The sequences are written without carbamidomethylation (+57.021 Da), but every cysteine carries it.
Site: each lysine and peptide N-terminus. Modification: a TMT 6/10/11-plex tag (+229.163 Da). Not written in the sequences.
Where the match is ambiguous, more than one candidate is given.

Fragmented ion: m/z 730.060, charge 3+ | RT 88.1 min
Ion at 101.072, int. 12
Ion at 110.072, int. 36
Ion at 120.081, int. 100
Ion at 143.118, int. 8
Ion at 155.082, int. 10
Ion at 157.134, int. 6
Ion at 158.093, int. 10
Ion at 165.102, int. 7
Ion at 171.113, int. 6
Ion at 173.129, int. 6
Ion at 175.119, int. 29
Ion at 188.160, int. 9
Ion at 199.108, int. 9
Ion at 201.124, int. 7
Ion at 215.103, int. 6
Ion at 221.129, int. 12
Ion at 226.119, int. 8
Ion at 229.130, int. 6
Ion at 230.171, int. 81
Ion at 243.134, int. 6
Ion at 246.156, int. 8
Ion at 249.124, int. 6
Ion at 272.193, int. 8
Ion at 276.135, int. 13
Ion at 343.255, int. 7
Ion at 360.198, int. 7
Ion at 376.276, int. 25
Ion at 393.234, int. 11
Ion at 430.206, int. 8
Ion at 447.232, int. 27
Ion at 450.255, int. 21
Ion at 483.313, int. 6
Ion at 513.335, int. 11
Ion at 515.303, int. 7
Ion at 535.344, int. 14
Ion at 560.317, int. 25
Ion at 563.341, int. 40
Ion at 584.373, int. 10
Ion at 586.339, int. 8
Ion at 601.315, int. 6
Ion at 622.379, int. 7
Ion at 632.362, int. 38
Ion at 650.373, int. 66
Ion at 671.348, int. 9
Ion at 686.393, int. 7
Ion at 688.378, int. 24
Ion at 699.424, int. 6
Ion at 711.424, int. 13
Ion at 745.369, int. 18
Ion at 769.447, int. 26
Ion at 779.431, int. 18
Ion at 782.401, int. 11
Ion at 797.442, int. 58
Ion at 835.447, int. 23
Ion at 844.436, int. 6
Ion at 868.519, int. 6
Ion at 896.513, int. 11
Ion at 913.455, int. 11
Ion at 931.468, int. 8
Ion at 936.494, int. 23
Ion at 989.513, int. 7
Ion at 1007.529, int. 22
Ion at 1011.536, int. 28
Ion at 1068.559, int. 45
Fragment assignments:
120.081  imm F
230.171  cleaved tag
650.373  b4
797.442  b5
1068.559  b8
563.341  b3
632.362  b4-H2O
175.119  y1
1011.536  b7
447.232  y4
769.447  a5
560.317  y5
688.378  y6
936.494  y8
835.447  y7
1007.529  y9
450.255  b2
779.431  b5-H2O
535.344  a3
276.135  int(FQ)
101.072  imm Q
221.129  int(TF-CO)
393.234  b1
896.513  b6
158.093  y1-NH3
671.348  y6-NH3
430.206  y4-NH3
143.118  int(GI-CO)
246.156  y2
360.198  y3
989.513  y9-H2O
201.124  int(IS)
622.379  a4
229.130  y2-NH3
215.103  int(VD)
868.519  a6
173.129  int(IS-CO)
171.113  int(GI)
249.124  int(TF)
Putative peptide: YGISFVDGLATFQISNAR (confidence 99%)
Mods: only the fixed ones
Share of listed intensity explained: 77%
Protein: Titin (Ttn, A2ASS6)
Position in protein: 5796-5813
Neutral mass: 2187.158 Da
Residues the ladder does not order: none

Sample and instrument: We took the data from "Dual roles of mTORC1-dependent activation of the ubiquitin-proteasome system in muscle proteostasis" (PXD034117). organism=Mus musculus. Recorded for this sample: material: skeletal muscle. Proteolytic enzyme: trypsin. Tandem mass spectra were obtained on Q Exactive HF.